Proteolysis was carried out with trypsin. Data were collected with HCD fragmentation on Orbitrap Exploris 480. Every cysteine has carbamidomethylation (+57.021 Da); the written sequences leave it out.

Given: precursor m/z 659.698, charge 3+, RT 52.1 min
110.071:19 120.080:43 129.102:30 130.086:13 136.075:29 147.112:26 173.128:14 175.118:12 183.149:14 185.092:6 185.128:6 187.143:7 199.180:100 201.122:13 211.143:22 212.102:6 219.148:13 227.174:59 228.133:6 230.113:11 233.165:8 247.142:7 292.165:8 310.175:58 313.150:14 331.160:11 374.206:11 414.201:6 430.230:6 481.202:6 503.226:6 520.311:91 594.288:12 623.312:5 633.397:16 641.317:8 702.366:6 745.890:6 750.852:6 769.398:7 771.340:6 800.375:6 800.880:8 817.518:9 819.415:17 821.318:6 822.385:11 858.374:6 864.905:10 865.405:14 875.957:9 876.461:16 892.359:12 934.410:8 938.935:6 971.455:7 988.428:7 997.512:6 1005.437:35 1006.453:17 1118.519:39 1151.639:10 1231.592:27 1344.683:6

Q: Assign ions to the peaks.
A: 147.11 y1, 310.18 y2, 520.31 y4, 633.40 y5, 817.52 y7, 1151.64 y10, 702.37 y12++, 819.42 y14++, 875.96 y15++, 227.17 b2, 997.51 b9, 1231.59 b11, 1344.68 b12, 129.10 y1-H2O, 130.09 y1-NH3, 292.17 y2-H2O, 769.40 b14-NH3++, 199.18 a2, 183.15 internal-IP-CO, 185.13 internal-AI, 211.14 internal-IP, 374.21 internal-PIY, 110.07 imm. H, 120.08 imm. F, 136.08 imm. Y, 876.46 y15++ M+1

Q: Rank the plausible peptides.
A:
1) LLIFSDHGNYAIIPIYK	very strong, 99%

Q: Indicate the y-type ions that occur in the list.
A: y1, y2, y4, y5, y7, y10, y12, y14 and y15.

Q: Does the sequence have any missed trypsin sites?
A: No site was missed.

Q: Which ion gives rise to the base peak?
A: The identity of the m/z 199.180 peak is a2: the first 2 residues (LL), charge 1+, minus CO.